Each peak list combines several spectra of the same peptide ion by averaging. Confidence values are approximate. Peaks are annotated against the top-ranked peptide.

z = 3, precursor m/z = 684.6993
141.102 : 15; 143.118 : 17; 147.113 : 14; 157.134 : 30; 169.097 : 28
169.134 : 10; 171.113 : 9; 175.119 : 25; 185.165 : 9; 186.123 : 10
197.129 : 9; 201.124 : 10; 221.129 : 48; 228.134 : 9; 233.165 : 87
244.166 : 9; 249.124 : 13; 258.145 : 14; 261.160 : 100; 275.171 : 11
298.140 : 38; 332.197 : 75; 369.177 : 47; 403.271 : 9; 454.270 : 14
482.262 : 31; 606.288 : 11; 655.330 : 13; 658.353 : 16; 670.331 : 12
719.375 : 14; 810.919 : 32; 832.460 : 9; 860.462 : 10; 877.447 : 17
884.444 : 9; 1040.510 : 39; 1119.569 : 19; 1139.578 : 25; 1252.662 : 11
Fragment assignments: y1 = 147.113; y2 = 275.171; b2 = 261.160; b3 = 332.197; y2-NH3 = 258.145; y7-H2O = 860.462; a2 = 233.165; PAE internal = 298.140; PAEA internal = 369.177; PAEAL internal = 482.262
Proposed peptides:
1. FLAVPAEALVYTMK[Propionamide]GDQK (60%)

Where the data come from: Organism: Escherichia coli. These are HCD spectra.